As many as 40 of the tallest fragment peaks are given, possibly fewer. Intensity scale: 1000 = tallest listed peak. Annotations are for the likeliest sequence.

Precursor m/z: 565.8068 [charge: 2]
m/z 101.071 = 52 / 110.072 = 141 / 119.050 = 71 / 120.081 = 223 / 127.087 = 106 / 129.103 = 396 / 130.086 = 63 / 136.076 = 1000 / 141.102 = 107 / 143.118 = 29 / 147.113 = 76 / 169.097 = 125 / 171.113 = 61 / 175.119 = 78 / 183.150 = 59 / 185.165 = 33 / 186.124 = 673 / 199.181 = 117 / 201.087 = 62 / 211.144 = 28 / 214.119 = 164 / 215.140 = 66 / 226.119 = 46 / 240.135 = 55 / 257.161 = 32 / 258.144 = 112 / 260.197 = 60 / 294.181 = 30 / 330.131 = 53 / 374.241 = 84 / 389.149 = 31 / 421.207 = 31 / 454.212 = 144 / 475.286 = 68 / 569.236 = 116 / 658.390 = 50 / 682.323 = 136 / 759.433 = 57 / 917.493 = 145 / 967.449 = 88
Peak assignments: 260.20 y(2) +KL, 374.24 y(4) +GG, 475.29 y(5) +T, 917.49 y(9), 214.12 b(2) +NV, 186.12 a(2), 257.16 a(3), 330.13 internal-AEE
Potential peptides: {"NVAEELTGGKL": "90%"}
Mods: none | Elemental formula: C48H83N13O18 | Calculated monoisotopic mass: 1129.5979 Da | Precursor error: +1.0 ppm | Intensity explained: 25% | Bonds covered: 4 of 10 | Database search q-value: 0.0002 | Protein: Small ribosomal subunit protein mS26 (pet123, Q7SHR9) | Position in protein: 306-316 | Organism: Neurospora crassa | Precursor neutral mass: 1129.599 Da | Order taken from the database: N1-V2, A3-L6, K10-L11

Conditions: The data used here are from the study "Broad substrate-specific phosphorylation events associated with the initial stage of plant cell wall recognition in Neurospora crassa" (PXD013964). Sample origin: Neurospora crassa. Sample conditions: strain: FGSC 2489; genotype: wild type; medium: Vogel's salts, pre-grown on 2% sucrose; treatment: D-galacturonic acid + L-rhamnose; dose: 1 mM each; time: 2 minute. Enzyme used for proteolysis: trypsin. Spectra from Q Exactive.